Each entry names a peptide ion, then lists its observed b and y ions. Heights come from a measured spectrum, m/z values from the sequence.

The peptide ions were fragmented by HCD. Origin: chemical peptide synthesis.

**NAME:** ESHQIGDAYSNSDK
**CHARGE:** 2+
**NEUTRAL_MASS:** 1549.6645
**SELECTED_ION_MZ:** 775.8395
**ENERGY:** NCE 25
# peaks
[147.113, 50] "y1"
[262.140, 40] "y2"
[349.172, 60] "y3"
[354.141, 230] "b3"
[463.215, 60] "y4"
[482.199, 400] "b4"
[550.247, 140] "y5"
[595.283, 320] "b5"
[599.273, 10] "y11^2"
[652.305, 30] "b6"
[667.802, 999] "y12^2"
[702.787, 30] "b13^2"
[711.318, 230] "y13^2"
[713.310, 110] "y6"
[767.332, 899] "b7"
[784.347, 170] "y7"
[838.369, 80] "b8"
[899.374, 60] "y8"
[956.396, 779] "y9"
[1001.432, 70] "b9"
[1069.480, 480] "y10"
[1088.464, 10] "b10"
[1197.538, 260] "y11"
[1202.507, 30] "b11"
[1289.539, 10] "b12"
[1404.566, 40] "b13"

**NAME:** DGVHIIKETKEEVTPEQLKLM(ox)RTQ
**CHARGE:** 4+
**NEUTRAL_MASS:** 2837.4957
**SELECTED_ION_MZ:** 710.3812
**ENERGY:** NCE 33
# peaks
[147.076, 964] "y1"
[173.056, 86] "b2"
[248.124, 121] "y2"
[272.124, 69] "b3"
[396.723, 190] "y6^2"
[404.225, 121] "y3"
[409.183, 999] "b4"
[453.266, 103] "y7^2"
[487.269, 276] "y12^3"
[517.295, 121] "y8^2"
[522.267, 637] "b5"
[551.261, 224] "y4"
[561.319, 293] "b10^2"
[625.841, 138] "b11^2"
[630.342, 620] "y10^2"
[635.351, 362] "b6"
[645.334, 52] "b17^3"
[649.679, 121] "y16^3"
[664.345, 672] "y5"
[680.866, 362] "y11^2"
[690.362, 310] "b12^2"
[730.401, 190] "y12^2"
[735.391, 86] "y18^3"
[739.896, 86] "b13^2"
[763.421, 241] "b20^3"
[773.086, 190] "y19^3"
[790.420, 310] "b14^2"
[792.440, 379] "y6"
[794.922, 207] "y13^2"
[810.781, 103] "y20^3"
[856.467, 86] "y21^3"
[859.443, 293] "y14^2"
[892.489, 69] "b8"
[903.468, 172] "b16^2"
[905.524, 103] "y7"
[967.497, 103] "b17^2"

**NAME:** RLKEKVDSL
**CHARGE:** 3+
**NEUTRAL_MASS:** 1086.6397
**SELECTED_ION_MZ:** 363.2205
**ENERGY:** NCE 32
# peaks
[132.102, 999] "y1"
[219.134, 194] "y2"
[264.169, 104] "b4^2"
[270.192, 537] "b2"
[328.216, 671] "b5^2"
[377.750, 492] "b6^2"
[398.287, 418] "b3"
[435.264, 447] "b7^2"
[478.780, 671] "b8^2"
[527.330, 611] "b4"
[561.324, 60] "y5"
[655.425, 567] "b5"
[754.493, 268] "b6"